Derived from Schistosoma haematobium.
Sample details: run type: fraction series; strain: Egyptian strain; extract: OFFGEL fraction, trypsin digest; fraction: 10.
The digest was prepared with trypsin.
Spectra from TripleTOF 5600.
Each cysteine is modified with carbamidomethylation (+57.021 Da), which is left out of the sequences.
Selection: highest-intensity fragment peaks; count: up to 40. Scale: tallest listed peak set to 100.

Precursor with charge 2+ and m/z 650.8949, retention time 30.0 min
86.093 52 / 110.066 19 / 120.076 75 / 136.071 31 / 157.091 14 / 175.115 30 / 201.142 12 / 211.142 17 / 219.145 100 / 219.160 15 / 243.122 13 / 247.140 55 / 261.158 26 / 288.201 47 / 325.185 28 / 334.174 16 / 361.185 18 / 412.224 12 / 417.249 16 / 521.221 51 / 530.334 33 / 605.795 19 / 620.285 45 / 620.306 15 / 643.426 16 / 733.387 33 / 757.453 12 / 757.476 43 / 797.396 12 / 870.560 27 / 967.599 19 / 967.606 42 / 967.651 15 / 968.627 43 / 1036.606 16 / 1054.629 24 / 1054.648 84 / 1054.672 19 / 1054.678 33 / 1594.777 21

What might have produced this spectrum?
FVSPINLLELR [0.99]

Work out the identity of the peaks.
86.093 [imm(L/I)] | 219.145 [a2] | 247.140 [b2] | 288.201 [y2] | 334.174 [b3] | 412.224 [int SPIN] | 417.249 [y3] | 530.334 [y4] | 643.426 [y5] | 757.453 [y6] | 967.599 [y8] | 1036.606 [y9-H2O] | 1054.629 [y9]

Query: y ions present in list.
y2, y3, y4, y5, y6, y8 and y9.

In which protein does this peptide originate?
carbonyl reductase (NADPH) (CBR3_3, A0A922LWQ9), residues 159 to 169 (not unique: other genes encoding it, 1).

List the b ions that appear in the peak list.
b2 and b3.

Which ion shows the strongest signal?
m/z 219.145 corresponds to a2, i.e. the first 2 residues (FV), charge 1+, minus CO.